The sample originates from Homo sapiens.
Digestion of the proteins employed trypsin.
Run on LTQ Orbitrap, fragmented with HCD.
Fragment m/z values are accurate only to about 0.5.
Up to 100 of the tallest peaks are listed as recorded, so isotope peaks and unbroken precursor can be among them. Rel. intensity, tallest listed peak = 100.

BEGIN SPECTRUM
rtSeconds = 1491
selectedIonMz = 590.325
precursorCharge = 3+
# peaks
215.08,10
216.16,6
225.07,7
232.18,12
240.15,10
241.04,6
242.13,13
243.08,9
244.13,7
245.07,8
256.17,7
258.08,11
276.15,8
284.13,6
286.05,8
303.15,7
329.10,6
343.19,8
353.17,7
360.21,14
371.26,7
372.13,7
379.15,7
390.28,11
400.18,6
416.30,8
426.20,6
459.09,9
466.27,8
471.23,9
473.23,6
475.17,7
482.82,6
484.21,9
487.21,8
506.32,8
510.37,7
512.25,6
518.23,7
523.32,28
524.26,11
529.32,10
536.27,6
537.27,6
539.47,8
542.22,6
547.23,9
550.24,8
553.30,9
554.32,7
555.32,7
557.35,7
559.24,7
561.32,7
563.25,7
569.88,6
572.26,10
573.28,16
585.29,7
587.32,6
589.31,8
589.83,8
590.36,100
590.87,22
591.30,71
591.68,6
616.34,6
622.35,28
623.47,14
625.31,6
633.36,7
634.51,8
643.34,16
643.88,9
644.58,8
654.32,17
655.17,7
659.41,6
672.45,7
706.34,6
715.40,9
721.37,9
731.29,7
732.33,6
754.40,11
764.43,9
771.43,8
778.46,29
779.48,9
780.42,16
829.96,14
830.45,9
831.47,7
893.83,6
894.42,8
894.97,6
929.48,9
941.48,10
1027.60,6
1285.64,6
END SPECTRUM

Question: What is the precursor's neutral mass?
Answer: The neutral mass is 1767.953 Da, from (m/z − 1.00728) × 3.

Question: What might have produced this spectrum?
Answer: IEKIGEGTYGVVYKGR
How sure: 0.99

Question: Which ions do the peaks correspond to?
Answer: a2 at 215.08, b2-H2O at 225.07, y2 at 232.18, a3 or y3-NH3 at 343.19, b3-H2O at 353.17, y3 at 360.21, b3 at 371.26, b4-H2O at 466.27, y8(2+) at 471.23, b4 at 484.21, y4-NH3 at 506.32, y4 at 523.32, y10(2+) at 550.24, y5 at 622.35, y5 M+1 at 623.47, y12(2+) at 643.34, y6 at 721.37, y7 at 778.46, y7 M+1 at 779.48, y8 at 941.48, y12 at 1285.64

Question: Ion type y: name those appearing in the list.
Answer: y2, y3, y4, y5, y6, y7, y8, y10 and y12.

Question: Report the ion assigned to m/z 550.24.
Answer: m/z: 550.24 | Ion: y10(2+) | Description: the last 10 residues (GTYGVVYKGR), charge 2+

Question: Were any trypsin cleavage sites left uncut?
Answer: 2: after K3 and K14.